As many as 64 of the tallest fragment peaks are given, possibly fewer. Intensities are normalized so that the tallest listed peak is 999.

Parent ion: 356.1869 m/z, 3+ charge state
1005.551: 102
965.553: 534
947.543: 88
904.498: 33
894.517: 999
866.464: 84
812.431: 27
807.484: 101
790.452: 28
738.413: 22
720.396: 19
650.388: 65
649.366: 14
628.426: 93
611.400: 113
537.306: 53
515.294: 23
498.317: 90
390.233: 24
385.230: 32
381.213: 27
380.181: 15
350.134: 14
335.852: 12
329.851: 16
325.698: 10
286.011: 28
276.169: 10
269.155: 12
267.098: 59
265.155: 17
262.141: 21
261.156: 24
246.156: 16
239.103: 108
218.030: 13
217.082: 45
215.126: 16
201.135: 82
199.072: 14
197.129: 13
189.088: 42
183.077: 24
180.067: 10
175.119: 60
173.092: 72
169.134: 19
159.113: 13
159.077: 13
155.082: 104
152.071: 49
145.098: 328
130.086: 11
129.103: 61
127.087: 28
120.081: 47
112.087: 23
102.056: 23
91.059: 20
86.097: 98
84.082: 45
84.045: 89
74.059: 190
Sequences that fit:
#1 EASELFKDK: 0.99
Formula: C47H75N11O17; Calculated monoisotopic mass: 1065.5342 Da; Mass error: +4.3 ppm; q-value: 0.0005; Protein: Unconventional myosin-Ib (MYO1B, O43795); Neutral mass: 1065.539 Da
Annotated peaks: 74.059 y1^2; 84.045 E-18 immonium; 84.082 K-17 immonium; 86.097 L/I immonium; 102.056 a1; 120.081 F immonium; 129.103 y1-18; 130.086 y1-17; 173.092 a2; 183.077 b2-18; 262.141 y2; 269.155 y4^2; 325.698 y5^2; 381.213 y6-18^2; 390.233 y3; 537.306 y4; 650.388 y5; 866.464 y7

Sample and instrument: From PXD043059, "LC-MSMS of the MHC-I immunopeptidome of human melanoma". Biological source: Homo sapiens. Experimental condition: extract: MHC class I immunoprecipitated peptides. The spectra come from peptides that were not subjected to protease digestion. Instrument | orbitrap.